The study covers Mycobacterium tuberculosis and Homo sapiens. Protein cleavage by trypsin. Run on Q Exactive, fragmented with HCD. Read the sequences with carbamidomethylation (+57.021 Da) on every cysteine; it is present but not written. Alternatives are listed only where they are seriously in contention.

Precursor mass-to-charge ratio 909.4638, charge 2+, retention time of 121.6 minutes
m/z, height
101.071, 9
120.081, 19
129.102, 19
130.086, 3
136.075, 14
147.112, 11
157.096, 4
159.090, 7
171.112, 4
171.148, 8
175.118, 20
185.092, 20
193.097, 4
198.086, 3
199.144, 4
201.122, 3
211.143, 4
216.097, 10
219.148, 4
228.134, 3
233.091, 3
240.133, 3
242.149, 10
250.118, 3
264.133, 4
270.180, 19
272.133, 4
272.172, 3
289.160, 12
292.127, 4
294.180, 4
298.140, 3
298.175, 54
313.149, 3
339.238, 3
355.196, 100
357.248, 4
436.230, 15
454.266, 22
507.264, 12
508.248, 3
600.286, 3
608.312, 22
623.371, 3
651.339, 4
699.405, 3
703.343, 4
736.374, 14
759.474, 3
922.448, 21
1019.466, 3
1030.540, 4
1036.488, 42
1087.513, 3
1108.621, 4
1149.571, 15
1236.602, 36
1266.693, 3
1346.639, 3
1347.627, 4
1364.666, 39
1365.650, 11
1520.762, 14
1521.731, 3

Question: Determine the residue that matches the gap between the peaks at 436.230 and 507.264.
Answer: They sit 71.034 apart, and that matches alanine (A) (residue mass 71.037).

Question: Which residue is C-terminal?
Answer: The residue is arginine (R).

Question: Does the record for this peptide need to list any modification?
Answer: Yes. To be listed: acetylation on the N-terminus.

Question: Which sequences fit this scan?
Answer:
1. [Acetyl]-AALGVQSINWQTAFNR [99%]

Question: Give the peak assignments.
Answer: b4 355.20, b3 298.18, y8 1036.49, y11 1364.67, y10 1236.60, y5 608.31, b5 454.27, y7 922.45, b2 185.09, y1 175.12, F immonium 120.08, a3 270.18, y9 1149.57, y3 436.23, y13 1520.76, y6 736.37, y4 507.26, y2 289.16, int(ALG) 242.15, int(QS) 216.10, Q immonium 101.07, W immonium 159.09, y2-NH3 272.13, y11-NH3 1347.63, int(LG) 171.11, a2 157.10, b7-H2O 651.34, int(SI) 201.12, int(VQ) 228.13, y11-H2O 1346.64, y8-NH3 1019.47, int(QS-H2O) 198.09

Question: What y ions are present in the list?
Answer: y1, y2, y3, y4, y5, y6, y7, y8, y9, y10, y11 and y13.

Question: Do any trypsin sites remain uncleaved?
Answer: No missed cleavages.